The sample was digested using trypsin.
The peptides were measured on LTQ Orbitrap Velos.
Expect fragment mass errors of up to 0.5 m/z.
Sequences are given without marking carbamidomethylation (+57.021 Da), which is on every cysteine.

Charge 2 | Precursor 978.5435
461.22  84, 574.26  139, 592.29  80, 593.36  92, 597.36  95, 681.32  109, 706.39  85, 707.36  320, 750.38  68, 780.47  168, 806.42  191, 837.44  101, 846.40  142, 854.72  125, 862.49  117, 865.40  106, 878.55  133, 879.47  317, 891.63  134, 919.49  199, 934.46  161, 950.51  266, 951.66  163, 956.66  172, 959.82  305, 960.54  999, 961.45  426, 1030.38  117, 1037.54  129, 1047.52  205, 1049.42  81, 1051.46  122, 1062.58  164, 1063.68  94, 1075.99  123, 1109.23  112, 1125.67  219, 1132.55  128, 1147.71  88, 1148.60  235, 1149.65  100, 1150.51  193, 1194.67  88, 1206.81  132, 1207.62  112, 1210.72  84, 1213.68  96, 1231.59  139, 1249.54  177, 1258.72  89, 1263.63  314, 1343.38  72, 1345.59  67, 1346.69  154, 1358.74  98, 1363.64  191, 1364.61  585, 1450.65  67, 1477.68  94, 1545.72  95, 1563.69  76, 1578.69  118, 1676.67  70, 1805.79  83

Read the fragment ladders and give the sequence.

The neutral mass is 1955.072 Da for the 2+ precursor at m/z 978.5435.

Here is the y series, read from the C-terminus and starting from water plus a proton (19.018):
y ion 593.36: +574.34 = a stretch of undetermined residues
y ion 707.36: +114.00 = N
y ion 806.42: +99.06 = V
y ion 919.49: +113.07 = L/I
y ion 1047.52: +128.03 = K/Q
y ion 1148.60: +101.08 = T
y ion 1263.63: +115.03 = D
y ion 1364.61: +100.98 = T
y ion 1477.68: +113.07 = L/I
y ion 1578.69: +101.01 = T
MH+ exceeds the last y ion by 377.39, corresponding to a stretch of undetermined residues

b series, read from the N-terminus, beginning at a proton (1.007):
b ion 592.29: +591.28 = a stretch of undetermined residues
b ion 1037.54: +445.25 = a stretch of undetermined residues
b ion 1150.51: +112.97 = L/I
b ion 1249.54: +99.03 = V
b ion 1363.64: +114.10 = N
b ion 1450.65: +87.01 = S
b ion 1563.69: +113.04 = L/I
b ion 1676.67: +112.98 = L/I
b ion 1805.79: +129.12 = E
Going from the last b ion to the whole peptide (MH+ minus water): 132.28 = a stretch of undetermined residues

Partial sequence: [377.39 Da]TLTDT(K/Q)LVNSLLE[132.28 Da]. Mass does not tell L from I, so L stands for either.

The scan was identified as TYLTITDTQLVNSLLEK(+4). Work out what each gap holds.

377.39: TYL, 377.195 by calculation
132.28: K(+4), 132.120 by calculation
Total: 1955.076 Da calculated, 1955.072 Da from the precursor.

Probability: 0.99
Peak labels: 461.22 b4-H2O | 574.26 b5-H2O | 592.29 b5 | 593.36 y5 | 707.36 y6 | 806.42 y7 | 846.40 y15²⁺ | 919.49 y8 | 1037.54 b9 | 1047.52 y9 | 1132.55 b10-H2O | 1148.60 y10 | 1149.65 y10+i | 1150.51 b10 | 1231.59 b11-H2O | 1249.54 b11 | 1263.63 y11 | 1345.59 b12-H2O | 1346.69 y12-H2O or b12-NH3 | 1363.64 b12 | 1364.61 y12 | 1450.65 b13 | 1477.68 y13 | 1545.72 b14-H2O | 1563.69 b14 | 1578.69 y14 | 1676.67 b15 | 1805.79 b16